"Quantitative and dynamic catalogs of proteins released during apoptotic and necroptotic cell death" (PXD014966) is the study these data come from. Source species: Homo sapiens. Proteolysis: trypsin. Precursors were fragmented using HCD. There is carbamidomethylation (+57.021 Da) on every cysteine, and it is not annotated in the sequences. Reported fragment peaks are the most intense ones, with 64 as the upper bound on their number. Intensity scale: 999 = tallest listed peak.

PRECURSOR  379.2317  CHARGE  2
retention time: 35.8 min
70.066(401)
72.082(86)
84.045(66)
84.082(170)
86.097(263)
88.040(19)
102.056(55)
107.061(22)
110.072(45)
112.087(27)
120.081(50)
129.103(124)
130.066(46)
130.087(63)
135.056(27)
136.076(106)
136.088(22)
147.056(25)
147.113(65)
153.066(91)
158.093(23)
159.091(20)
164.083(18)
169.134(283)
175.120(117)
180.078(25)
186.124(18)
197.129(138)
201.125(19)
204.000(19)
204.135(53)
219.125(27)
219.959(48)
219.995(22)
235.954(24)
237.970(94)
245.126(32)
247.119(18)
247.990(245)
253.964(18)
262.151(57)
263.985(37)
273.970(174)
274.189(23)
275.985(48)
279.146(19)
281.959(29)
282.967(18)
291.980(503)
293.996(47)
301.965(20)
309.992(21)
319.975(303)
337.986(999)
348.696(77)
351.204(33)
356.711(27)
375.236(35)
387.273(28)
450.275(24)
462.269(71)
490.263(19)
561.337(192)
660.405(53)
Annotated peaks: 175.120 is y1 +R | 262.151 is y2 +S | 375.236 is y3 +I | 462.269 is y4 +S | 561.337 is y5 +V | 660.405 is y6 +V | 197.129 is b2 +PV | 158.093 is y1-NH3 | 245.126 is y2-NH3 | 169.134 is a2 | 70.066 is imm(P) | 72.082 is imm(V) | 86.097 is imm(L/I) | 112.087 is imm(R-NH3)
Potential peptides: {"PVVSISR": "very high"}
PTMs: none
Error: -0.7 ppm
Matched intensity: 30%
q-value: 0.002
From protein: Conserved oligomeric Golgi complex subunit 2 (COG2, Q14746)
Taxon: Homo sapiens